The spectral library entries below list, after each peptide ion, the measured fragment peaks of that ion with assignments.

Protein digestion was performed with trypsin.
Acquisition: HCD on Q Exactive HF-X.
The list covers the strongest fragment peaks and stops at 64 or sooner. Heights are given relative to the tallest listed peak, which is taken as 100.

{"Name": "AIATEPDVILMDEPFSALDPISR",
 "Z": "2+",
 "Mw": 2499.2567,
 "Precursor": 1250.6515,
 "peakList": [
  {"mz": 472.294, "h": 100.00, "label": "y4+"},
  {"mz": 1102.600, "h": 48.97, "label": "y10+"},
  {"mz": 1477.707, "h": 38.26, "label": "y13+"},
  {"mz": 1590.801, "h": 38.13, "label": "y14+"},
  {"mz": 1346.682, "h": 32.76, "label": "y12+"},
  {"mz": 468.250, "h": 29.66, "label": "b5-H2O+"},
  {"mz": 1231.640, "h": 29.35, "label": "y11+"},
  {"mz": 185.131, "h": 24.83, "label": "b2+"},
  {"mz": 339.209, "h": 24.33, "label": "b4-H2O+"},
  {"mz": 300.918, "h": 22.88},
  {"mz": 284.127, "h": 20.50, "label": "ATE-H2O internal"},
  {"mz": 312.160, "h": 19.20, "label": "PDV internal"},
  {"mz": 587.322, "h": 18.93, "label": "y5+"},
  {"mz": 425.245, "h": 18.15, "label": "PDVI internal"},
  {"mz": 797.410, "h": 17.24, "label": "b8+"},
  {"mz": 1703.872, "h": 15.99, "label": "y15+"},
  {"mz": 1347.668, "h": 15.82},
  {"mz": 300.961, "h": 15.33},
  {"mz": 373.177, "h": 14.29},
  {"mz": 1286.707, "h": 14.23},
  {"mz": 256.168, "h": 14.03, "label": "b3+"},
  {"mz": 2015.025, "h": 13.85, "label": "y18+"},
  {"mz": 486.263, "h": 13.83, "label": "b5+"},
  {"mz": 213.090, "h": 13.10, "label": "PD internal"},
  {"mz": 357.219, "h": 13.07, "label": "b4+"},
  {"mz": 1008.525, "h": 13.01, "label": "y18++ isotope"},
  {"mz": 910.504, "h": 12.89, "label": "b9+"},
  {"mz": 1215.666, "h": 12.57},
  {"mz": 201.090, "h": 12.51},
  {"mz": 530.217, "h": 12.37},
  {"mz": 538.330, "h": 12.25, "label": "PDVIL internal"},
  {"mz": 892.486, "h": 11.89, "label": "b9-H2O+"},
  {"mz": 858.474, "h": 11.09, "label": "y8+"},
  {"mz": 974.525, "h": 10.60},
  {"mz": 1399.765, "h": 10.54},
  {"mz": 1087.601, "h": 10.25},
  {"mz": 330.133, "h": 9.92},
  {"mz": 1287.689, "h": 9.82},
  {"mz": 779.406, "h": 9.81, "label": "b8-H2O+"},
  {"mz": 708.365, "h": 9.62},
  {"mz": 157.135, "h": 9.42, "label": "a2+"},
  {"mz": 643.305, "h": 9.27},
  {"mz": 700.408, "h": 9.23, "label": "y6+"},
  {"mz": 1704.834, "h": 9.12},
  {"mz": 1008.022, "h": 9.06, "label": "y18++"},
  {"mz": 419.271, "h": 8.82},
  {"mz": 302.138, "h": 8.53, "label": "ATE internal"},
  {"mz": 645.401, "h": 8.21},
  {"mz": 756.384, "h": 7.89},
  {"mz": 845.481, "h": 7.84},
  {"mz": 1221.640, "h": 7.66},
  {"mz": 175.121, "h": 7.62, "label": "y1+"},
  {"mz": 1472.287, "h": 7.34},
  {"mz": 615.310, "h": 7.24},
  {"mz": 355.164, "h": 6.97},
  {"mz": 1136.089, "h": 6.92},
  {"mz": 496.283, "h": 6.77},
  {"mz": 827.412, "h": 6.67},
  {"mz": 260.197, "h": 6.66},
  {"mz": 129.104, "h": 6.53},
  {"mz": 510.332, "h": 6.52},
  {"mz": 784.402, "h": 6.51},
  {"mz": 556.310, "h": 6.46},
  {"mz": 637.323, "h": 6.38}
]}
Match confidence: 99%

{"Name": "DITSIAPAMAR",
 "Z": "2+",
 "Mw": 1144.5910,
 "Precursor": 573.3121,
 "peakList": [
  {"mz": 201.126, "h": 100.00, "label": "a2+"},
  {"mz": 616.332, "h": 97.90, "label": "y6+"},
  {"mz": 545.294, "h": 83.79, "label": "y5+"},
  {"mz": 229.121, "h": 48.39, "label": "b2+"},
  {"mz": 917.500, "h": 43.29, "label": "y9+"},
  {"mz": 816.451, "h": 40.72, "label": "y8+"},
  {"mz": 729.418, "h": 30.62, "label": "y7+"},
  {"mz": 399.193, "h": 27.05, "label": "b4-H2O+"},
  {"mz": 761.451, "h": 25.05},
  {"mz": 832.488, "h": 23.19},
  {"mz": 381.183, "h": 21.66},
  {"mz": 201.093, "h": 16.59},
  {"mz": 284.165, "h": 15.84},
  {"mz": 244.169, "h": 15.62},
  {"mz": 330.171, "h": 12.31, "label": "b3+"},
  {"mz": 312.160, "h": 11.57, "label": "b3-H2O+"},
  {"mz": 296.165, "h": 11.32},
  {"mz": 657.332, "h": 9.78},
  {"mz": 302.175, "h": 8.66, "label": "a3+"},
  {"mz": 591.343, "h": 8.37},
  {"mz": 512.280, "h": 8.03, "label": "b5-H2O+"},
  {"mz": 175.122, "h": 7.64, "label": "y1+"},
  {"mz": 171.079, "h": 7.57, "label": "TS-H2O internal"},
  {"mz": 173.095, "h": 7.56},
  {"mz": 189.090, "h": 6.76, "label": "TS internal"},
  {"mz": 273.150, "h": 6.40, "label": "y5++"},
  {"mz": 564.309, "h": 6.26, "label": "prec-H2O++"},
  {"mz": 268.169, "h": 6.16},
  {"mz": 563.808, "h": 5.91},
  {"mz": 494.269, "h": 5.70},
  {"mz": 770.414, "h": 5.08},
  {"mz": 183.079, "h": 5.03},
  {"mz": 185.167, "h": 4.97},
  {"mz": 120.083, "h": 4.72},
  {"mz": 185.131, "h": 4.71, "label": "IA internal"},
  {"mz": 314.175, "h": 4.68},
  {"mz": 230.128, "h": 4.67},
  {"mz": 945.579, "h": 4.66},
  {"mz": 528.271, "h": 4.59, "label": "y5-NH3+"},
  {"mz": 417.203, "h": 4.52, "label": "b4+"},
  {"mz": 136.078, "h": 4.41},
  {"mz": 157.136, "h": 4.29, "label": "IA-CO internal"},
  {"mz": 161.094, "h": 4.21, "label": "TS-CO internal"},
  {"mz": 147.115, "h": 4.10},
  {"mz": 248.143, "h": 3.92},
  {"mz": 373.214, "h": 3.82, "label": "TSIA internal"},
  {"mz": 704.428, "h": 3.80},
  {"mz": 173.131, "h": 3.72},
  {"mz": 231.116, "h": 3.69},
  {"mz": 424.226, "h": 3.68},
  {"mz": 869.485, "h": 3.67},
  {"mz": 358.183, "h": 3.58},
  {"mz": 361.249, "h": 3.50},
  {"mz": 599.310, "h": 3.16, "label": "y6-NH3+"},
  {"mz": 213.163, "h": 3.02},
  {"mz": 183.116, "h": 3.01},
  {"mz": 129.104, "h": 3.00},
  {"mz": 367.202, "h": 2.93},
  {"mz": 441.243, "h": 2.85},
  {"mz": 155.084, "h": 2.77},
  {"mz": 156.104, "h": 2.75},
  {"mz": 258.127, "h": 2.71},
  {"mz": 448.242, "h": 2.67, "label": "y4+"},
  {"mz": 300.919, "h": 2.59}
]}
Match confidence: 99%